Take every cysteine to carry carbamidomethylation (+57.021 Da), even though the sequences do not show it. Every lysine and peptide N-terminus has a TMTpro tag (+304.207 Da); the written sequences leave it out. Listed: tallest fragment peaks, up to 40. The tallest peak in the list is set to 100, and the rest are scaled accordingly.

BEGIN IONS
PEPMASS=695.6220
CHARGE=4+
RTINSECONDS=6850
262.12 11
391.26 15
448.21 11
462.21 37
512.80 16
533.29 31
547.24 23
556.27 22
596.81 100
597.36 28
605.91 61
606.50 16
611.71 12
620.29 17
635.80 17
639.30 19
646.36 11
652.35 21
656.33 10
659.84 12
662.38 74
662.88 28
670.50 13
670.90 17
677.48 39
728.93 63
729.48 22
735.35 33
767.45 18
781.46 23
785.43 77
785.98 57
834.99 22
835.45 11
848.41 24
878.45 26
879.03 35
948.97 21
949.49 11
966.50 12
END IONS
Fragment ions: 262.12: y2 | 391.26: y3 | 462.21: y4 | 533.29: y5 | 620.29: y6 | 735.35: y7 | 848.41: y8 | 728.93: y14²⁺ | 785.43: y15²⁺ | 834.99: y16²⁺ | 878.45: y17²⁺ | 652.35: b3 | 781.46: b4 | 605.91: b9²⁺ | 662.38: b10²⁺ | 767.45: b12²⁺ | 966.50: b16²⁺
Best match: FSLEGGESVIPLLDAVIDSAAESR
Confidence: 0.99
Competing matches: none in contention
Theoretical neutral mass: 2778.4612 Da | Precursor mass error: -0.8 ppm | Bond coverage: 14 of 23 | Order not shown by the fragments: F1-L3, G5-E7, P11-L12, L13-V16, S23-R24

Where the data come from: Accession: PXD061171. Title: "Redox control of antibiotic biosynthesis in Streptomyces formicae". Species: Streptomyces formicae. The protease used was trypsin. Fragmentation by CID; spectra measured on Orbitrap Eclipse. Expect fragment mass errors of up to 0.5 m/z.